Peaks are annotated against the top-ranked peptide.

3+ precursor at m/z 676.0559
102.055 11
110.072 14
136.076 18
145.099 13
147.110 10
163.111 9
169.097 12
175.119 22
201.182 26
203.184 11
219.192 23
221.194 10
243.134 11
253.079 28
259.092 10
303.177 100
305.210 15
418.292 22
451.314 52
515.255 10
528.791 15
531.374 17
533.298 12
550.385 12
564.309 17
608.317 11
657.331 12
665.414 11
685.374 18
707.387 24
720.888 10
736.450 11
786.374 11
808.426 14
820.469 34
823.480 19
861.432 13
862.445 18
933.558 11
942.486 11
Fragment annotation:
imm E	102.055
cleaved tag	305.210
y1	451.314
y2	550.385
b3	608.317
y3	665.414
b4	707.387
y4	736.450
b5	820.469
b6	933.558
Sequence: [+304.2054]-STDVIIEEVADVK[+304.2054]
Estimated confidence: confident, 99%
Calculated mass: 2025.1455 Da; Precursor error: +0.2 ppm; Bond coverage: 8 of 12

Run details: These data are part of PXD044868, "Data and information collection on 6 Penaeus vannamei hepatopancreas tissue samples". Sample organism: Penaeus vannamei. Sample details: material: hepatopancreas; treatment: white spot syndrome virus infection; time: 12 h post infection. Digestion enzyme: trypsin. MS/MS acquired on Q Exactive HF.